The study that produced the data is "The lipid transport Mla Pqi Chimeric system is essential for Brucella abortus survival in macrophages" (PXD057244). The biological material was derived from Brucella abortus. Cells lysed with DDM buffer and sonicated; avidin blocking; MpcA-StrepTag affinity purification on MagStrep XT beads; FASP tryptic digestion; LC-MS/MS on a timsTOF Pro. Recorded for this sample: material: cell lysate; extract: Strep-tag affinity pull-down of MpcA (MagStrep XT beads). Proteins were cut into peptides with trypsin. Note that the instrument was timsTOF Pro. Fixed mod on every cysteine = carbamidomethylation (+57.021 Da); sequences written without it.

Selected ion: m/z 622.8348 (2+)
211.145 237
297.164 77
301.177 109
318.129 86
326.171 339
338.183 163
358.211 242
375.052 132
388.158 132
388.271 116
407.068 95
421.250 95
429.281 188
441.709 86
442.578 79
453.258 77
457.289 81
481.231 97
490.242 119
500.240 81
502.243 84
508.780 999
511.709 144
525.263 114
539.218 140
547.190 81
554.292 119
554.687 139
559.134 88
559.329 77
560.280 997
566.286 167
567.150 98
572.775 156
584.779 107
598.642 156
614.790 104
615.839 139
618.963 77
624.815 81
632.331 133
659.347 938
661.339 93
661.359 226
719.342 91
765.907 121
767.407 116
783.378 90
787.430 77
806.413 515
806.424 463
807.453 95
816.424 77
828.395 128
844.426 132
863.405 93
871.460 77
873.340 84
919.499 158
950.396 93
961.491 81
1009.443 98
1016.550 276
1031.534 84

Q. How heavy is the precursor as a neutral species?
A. 1243.655 Da, found by subtracting 1.00728 from the m/z and multiplying the difference by 2.

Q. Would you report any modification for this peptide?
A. Negative.

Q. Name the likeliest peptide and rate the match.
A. IDPLFVANEAR
P(correct): 0.99

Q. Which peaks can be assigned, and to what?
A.
y5: 560.280
y6: 659.347
y7: 806.413
y8: 919.499
y9: 1016.550
y9^2+: 508.780
y10^2+: 566.286
b3: 326.171
int(PL): 211.145
int(PLF): 358.211

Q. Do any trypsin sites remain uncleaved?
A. Zero missed sites.